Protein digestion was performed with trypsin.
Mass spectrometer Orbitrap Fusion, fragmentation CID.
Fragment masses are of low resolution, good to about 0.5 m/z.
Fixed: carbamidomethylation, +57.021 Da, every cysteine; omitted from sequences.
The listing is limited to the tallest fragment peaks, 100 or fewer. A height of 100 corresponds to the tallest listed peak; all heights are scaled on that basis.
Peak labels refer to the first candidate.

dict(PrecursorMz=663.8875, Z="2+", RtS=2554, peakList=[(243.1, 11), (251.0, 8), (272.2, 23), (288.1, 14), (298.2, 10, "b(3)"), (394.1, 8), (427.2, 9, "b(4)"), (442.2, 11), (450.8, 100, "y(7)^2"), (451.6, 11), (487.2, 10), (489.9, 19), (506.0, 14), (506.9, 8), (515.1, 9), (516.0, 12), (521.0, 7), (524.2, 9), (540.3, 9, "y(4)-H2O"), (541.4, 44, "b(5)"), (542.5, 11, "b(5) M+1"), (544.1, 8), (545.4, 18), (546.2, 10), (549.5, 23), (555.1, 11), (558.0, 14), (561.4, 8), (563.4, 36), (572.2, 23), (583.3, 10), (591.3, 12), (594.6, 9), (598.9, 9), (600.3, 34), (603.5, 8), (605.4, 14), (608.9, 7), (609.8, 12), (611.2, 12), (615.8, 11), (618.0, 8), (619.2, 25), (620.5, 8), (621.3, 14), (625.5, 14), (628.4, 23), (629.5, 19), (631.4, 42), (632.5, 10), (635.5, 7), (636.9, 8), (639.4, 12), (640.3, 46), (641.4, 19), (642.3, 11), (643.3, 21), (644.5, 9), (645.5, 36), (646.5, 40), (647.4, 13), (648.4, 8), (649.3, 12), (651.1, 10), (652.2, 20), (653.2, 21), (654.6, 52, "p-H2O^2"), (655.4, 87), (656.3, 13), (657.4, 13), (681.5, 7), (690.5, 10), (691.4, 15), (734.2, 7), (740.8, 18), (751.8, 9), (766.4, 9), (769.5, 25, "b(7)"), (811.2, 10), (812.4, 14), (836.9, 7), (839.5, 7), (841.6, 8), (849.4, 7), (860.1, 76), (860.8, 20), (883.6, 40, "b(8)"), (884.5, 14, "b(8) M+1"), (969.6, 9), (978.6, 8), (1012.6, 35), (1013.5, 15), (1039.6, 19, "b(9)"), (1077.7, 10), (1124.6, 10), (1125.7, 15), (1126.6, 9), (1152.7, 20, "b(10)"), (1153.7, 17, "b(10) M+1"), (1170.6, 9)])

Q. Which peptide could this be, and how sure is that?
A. ALIENEVNRLR (confidence 99%)

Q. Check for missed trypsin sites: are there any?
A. Number missed: 1, directly after R9.

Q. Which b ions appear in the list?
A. b3, b4, b5, b7, b8, b9 and b10.

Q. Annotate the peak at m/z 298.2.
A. The peak at m/z 298.2 is b(3): the first 3 residues (ALI), charge 1+.

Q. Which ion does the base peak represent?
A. Assignment for m/z 450.8: y(7)^2, i.e. the last 7 residues (NEVNRLR), charge 2+.